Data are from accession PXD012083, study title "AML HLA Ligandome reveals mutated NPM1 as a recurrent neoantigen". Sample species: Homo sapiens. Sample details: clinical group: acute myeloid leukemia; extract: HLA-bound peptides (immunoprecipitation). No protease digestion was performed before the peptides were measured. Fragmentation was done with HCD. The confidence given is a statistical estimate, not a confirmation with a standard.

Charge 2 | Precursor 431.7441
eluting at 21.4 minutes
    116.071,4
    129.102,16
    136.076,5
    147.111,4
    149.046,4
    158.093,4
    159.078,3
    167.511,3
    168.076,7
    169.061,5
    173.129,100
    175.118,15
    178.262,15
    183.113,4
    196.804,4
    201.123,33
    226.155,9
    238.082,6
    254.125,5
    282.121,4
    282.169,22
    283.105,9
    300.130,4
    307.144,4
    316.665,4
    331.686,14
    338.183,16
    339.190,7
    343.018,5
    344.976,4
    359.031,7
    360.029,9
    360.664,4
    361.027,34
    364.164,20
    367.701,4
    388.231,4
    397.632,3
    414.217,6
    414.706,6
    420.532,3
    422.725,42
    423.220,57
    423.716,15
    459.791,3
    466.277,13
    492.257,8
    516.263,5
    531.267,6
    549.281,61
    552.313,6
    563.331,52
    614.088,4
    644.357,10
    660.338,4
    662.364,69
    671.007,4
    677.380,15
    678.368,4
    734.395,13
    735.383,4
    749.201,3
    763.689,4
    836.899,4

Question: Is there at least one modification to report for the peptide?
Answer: Nope.

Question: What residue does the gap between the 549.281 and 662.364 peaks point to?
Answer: Gap of 113.083 observed, consistent with residue mass 113.084 for leucine or isoleucine (L/I).

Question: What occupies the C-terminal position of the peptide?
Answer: Lysine [K].

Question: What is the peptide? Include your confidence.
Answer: SLIGKGGCK - 0.99

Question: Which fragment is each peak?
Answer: {"y1+": 147.11, "y3+": 307.14, "y4+": 364.16, "y5+": 492.26, "y6+": 549.28, "y7+": 662.36, "y7++": 331.69, "y8++": 388.23, "b2+": 201.12, "y1-H2O+": 129.10, "b2-H2O+": 183.11, "a2+": 173.13}

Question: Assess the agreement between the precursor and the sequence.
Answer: With a calculated m/z of 431.7444, the error comes to -0.7 ppm.

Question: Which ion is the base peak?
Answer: The annotation at m/z 173.129 is a2+, which stands for the first 2 residues (SL), charge 1+, minus CO.